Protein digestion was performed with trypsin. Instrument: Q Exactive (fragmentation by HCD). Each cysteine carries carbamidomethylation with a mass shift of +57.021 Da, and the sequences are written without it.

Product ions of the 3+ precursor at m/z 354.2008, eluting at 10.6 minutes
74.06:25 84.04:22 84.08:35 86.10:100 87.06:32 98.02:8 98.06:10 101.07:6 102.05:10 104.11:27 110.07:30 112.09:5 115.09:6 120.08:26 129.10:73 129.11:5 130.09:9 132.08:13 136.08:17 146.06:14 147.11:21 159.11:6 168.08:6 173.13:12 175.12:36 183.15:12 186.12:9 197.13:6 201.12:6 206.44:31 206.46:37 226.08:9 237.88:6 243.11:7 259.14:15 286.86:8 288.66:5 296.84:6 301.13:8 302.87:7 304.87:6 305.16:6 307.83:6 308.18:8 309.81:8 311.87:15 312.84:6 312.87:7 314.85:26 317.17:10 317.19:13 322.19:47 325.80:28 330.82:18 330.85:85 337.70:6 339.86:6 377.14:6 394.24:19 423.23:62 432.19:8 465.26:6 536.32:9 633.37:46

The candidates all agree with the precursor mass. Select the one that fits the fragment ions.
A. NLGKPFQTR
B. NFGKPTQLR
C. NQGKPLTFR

Answer: C (NQGKPLTFR). Matched b and y ion counts: 1 for A, 1 for B and 7 for C.

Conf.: secure, 99%
Marked peaks: 74.06 (immonium T), 84.04 (immonium Q-17), 84.08 (immonium K-17), 86.10 (immonium L/I), 87.06 (a1), 101.07 (immonium Q), 112.09 (immonium R-17), 120.08 (immonium F), 175.12 (y1), 226.08 (b2-17), 243.11 (b2), 305.16 (y2-17), 308.18 (y5-18(2+)), 317.19 (y5(2+)), 322.19 (y2), 423.23 (y3), 465.26 (y8-17(2+)), 536.32 (y4), 633.37 (y5)